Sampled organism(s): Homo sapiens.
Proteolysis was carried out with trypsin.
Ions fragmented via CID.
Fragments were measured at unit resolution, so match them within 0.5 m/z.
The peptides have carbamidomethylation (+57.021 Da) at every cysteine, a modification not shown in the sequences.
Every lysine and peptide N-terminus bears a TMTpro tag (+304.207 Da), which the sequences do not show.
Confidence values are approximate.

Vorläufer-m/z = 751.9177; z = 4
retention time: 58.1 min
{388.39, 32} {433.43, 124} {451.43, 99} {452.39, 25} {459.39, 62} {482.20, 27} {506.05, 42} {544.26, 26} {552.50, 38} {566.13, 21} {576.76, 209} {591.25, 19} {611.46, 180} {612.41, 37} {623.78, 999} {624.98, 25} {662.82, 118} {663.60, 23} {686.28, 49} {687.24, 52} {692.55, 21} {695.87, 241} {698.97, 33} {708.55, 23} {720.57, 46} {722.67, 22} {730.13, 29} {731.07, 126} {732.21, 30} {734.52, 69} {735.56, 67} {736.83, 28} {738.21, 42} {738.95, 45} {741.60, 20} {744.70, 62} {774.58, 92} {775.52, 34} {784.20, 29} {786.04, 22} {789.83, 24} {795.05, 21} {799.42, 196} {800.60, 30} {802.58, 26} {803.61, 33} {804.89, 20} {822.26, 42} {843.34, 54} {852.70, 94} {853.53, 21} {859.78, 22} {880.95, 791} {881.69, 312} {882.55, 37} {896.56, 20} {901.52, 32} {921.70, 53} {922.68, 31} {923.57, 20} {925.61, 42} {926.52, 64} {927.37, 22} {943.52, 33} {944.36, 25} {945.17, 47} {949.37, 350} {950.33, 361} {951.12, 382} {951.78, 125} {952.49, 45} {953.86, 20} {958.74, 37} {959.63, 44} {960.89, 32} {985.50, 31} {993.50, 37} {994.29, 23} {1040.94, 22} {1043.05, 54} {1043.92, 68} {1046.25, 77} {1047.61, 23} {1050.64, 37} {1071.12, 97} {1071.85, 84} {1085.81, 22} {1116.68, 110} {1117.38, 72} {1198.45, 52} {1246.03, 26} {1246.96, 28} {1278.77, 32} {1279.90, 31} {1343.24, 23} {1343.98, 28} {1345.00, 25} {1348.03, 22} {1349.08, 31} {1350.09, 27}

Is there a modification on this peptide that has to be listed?
Modifications to report: none.

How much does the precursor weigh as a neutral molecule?
3003.642 Da, the result of (m/z minus 1.00728) times 4.

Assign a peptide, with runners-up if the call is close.
QKPPADLRPDEEVFYCK
Assignment confidence: 0.95

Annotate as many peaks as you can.
mz,ion
451.43,y1
452.39,y1 iso1
576.76,b10(3+)
611.46,y2
612.41,y2 iso1
623.78,b6(2+)
662.82,b12(3+)
695.87,b13(3+)
774.58,y3
775.52,y3 iso1
880.95,y11(2+)
921.70,y4
922.68,y4 iso1
1278.77,y7
1279.90,y7 iso1